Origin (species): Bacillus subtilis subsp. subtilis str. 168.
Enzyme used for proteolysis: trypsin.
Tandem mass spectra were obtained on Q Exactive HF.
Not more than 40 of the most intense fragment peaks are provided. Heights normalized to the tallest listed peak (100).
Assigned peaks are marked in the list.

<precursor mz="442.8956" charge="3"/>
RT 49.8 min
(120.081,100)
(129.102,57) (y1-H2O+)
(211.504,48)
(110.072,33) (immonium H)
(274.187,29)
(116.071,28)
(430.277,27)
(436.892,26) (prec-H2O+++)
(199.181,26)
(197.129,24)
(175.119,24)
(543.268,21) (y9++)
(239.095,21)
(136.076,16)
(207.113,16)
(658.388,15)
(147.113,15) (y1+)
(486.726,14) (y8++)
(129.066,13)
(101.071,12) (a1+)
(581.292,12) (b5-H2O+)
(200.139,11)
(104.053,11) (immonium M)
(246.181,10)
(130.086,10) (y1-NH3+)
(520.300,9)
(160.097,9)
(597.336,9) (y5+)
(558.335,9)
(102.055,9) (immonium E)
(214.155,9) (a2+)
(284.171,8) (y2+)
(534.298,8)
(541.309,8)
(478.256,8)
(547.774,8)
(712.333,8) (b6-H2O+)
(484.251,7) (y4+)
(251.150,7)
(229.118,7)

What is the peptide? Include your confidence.
QILDEMLEAHK
Estimated confidence: 99%

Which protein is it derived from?
Probable 6-phospho-beta-glucosidase (licH, P46320), residues 420 to 430.

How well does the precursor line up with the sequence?
The error is 0.0 ppm, given a calculated m/z of 442.8956.

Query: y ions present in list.
y1, y2, y4, y5, y8 and y9.

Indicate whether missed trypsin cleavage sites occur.
Count: 0.